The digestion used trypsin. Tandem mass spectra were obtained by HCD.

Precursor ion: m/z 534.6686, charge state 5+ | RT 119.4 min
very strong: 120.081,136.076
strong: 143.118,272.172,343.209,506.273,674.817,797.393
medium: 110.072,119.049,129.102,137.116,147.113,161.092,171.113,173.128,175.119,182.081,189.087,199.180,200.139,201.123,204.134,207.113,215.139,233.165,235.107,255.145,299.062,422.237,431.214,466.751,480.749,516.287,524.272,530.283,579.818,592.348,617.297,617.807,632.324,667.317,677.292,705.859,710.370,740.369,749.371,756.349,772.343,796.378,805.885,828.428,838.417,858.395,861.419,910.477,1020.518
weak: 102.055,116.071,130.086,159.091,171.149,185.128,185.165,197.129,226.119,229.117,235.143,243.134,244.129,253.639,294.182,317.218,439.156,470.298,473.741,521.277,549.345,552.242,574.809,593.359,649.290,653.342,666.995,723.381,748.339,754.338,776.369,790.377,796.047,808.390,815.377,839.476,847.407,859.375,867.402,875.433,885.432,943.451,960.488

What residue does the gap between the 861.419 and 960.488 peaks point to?
A difference of 99.069 is observed; it matches valine (V), residue mass 99.068.

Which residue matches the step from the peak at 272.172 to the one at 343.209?
The interval measures 71.037 and matches alanine (A), residue mass 71.037.

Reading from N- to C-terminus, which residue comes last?
Arginine, symbol R.

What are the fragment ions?
- 175.119: y1
- 272.172: y2
- 343.209: y3
- 506.273: y4
- 253.639: y4^2
- 653.342: y5
- 740.369: y6
- 797.393: y7
- 910.477: y8
- 524.272: y9^2
- 674.817: y12^2
- 756.349: y13^2
- 805.885: y14^2
- 796.047: y21^3
- 171.113: b2
- 861.419: b8
- 431.214: b8^2
- 960.488: b9
- 480.749: b9^2
- 530.283: b10^2
- 579.818: b11^2
- 776.369: b21^3
- 255.145: y2-17
- 521.277: b10-18^2
- 143.118: a2
- 173.128: int. IS-28
- 201.123: int. IS
- 207.113: int. SF-28
- 235.107: int. SF
- 439.156: int. DGEH
- 102.055: imm E
- 110.072: imm H
- 120.081: imm F
- 136.076: imm Y
- 796.378: y21^3 13C

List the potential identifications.
1) LGISN[Deamidated]HTHVVVYDGEHLGSFYAPR (99%)

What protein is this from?
Thiosulfate sulfurtransferase (TST, Q16762), residues 88 to 111.

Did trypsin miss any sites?
Missed sites: 0.